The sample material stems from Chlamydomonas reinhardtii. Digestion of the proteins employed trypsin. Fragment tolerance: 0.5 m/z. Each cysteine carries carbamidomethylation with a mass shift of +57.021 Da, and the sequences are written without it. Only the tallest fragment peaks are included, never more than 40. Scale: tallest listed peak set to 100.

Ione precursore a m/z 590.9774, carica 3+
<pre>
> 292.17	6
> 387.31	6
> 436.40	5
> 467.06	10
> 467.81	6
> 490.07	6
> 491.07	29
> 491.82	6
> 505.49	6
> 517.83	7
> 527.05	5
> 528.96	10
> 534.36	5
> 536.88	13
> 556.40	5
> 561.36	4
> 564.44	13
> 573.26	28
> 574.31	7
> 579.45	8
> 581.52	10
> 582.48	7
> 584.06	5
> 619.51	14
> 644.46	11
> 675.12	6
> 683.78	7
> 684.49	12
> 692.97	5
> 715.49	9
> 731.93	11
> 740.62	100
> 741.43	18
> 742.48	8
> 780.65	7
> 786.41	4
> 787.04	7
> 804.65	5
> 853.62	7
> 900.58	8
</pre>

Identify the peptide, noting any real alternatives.
YKLEAHEGQAAWVLR
ID confidence: near certain

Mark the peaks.
573.26: y4, 644.46: y5, 715.49: y6, 900.58: y8, 584.06: y10^2, 619.51: y11^2, 740.62: y13^2, 804.65: y14^2, 536.88: y14^3, 292.17: b2, 534.36: b4, 436.40: b7^2, 528.96: b9^2, 564.44: b10^2, 692.97: b12^2, 556.40: y4-NH3, 574.31: y4 13C

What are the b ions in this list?
b2, b4, b7, b9, b10 and b12.

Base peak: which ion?
For m/z 740.62, the assignment is y13^2: the last 13 residues (LEAHEGQAAWVLR), charge 2+.

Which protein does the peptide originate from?
Uncharacterized protein (CHLRE_07g357700v5, A0A2K3DLS7), residues 208 to 222.